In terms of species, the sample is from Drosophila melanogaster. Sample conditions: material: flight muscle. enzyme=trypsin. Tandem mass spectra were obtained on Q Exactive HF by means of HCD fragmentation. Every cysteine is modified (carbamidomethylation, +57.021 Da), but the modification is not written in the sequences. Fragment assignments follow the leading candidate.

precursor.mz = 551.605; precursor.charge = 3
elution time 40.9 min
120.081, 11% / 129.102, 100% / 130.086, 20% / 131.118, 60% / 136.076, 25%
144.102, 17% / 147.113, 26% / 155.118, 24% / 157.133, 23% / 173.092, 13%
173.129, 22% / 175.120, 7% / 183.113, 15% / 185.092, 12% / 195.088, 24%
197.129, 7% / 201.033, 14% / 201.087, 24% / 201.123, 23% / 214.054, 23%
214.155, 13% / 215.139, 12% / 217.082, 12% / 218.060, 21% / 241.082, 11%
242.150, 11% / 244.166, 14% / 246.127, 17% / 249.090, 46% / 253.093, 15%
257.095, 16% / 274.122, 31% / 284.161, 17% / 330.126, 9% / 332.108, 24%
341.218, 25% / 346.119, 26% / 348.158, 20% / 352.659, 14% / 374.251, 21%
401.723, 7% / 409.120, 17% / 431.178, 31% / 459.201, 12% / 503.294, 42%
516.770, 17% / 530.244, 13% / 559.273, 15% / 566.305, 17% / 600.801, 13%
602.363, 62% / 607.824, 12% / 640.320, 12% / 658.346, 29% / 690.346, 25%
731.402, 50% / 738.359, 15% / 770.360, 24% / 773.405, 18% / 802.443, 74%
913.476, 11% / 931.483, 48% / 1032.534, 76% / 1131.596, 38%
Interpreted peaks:
147.11	y1
374.25	y3
503.29	y4
602.36	y5
731.40	y6
802.44	y7
401.72	y7(2+)
931.48	y8
1032.53	y9
516.77	y9(2+)
1131.60	y10
566.31	y10(2+)
690.35	y12(2+)
770.36	y13(2+)
274.12	b2
129.10	y1-H2O
130.09	y1-NH3
201.12	y2-NH3
913.48	y8-H2O
658.35	y12-CH4SO(2+)
738.36	y13-CH4SO(2+)
246.13	a2
173.09	EA-CO internal
201.09	EA internal
249.09	TM(+15.99) internal
348.16	TM(+15.99)V internal
409.12	CTM(+15.99) internal
431.18	TEAE internal
Assignment: LCTM(+15.99)VTEAEVERAK (99%)
Mods: oxidation on M4; Molecular formula: C67H117N19O25S2; Calculated mass: 1651.7909 Da; Intensity explained: 60%; Measured neutral mass: 1651.793 Da; Order not fixed by the main ion series: T3-M4, R12-A13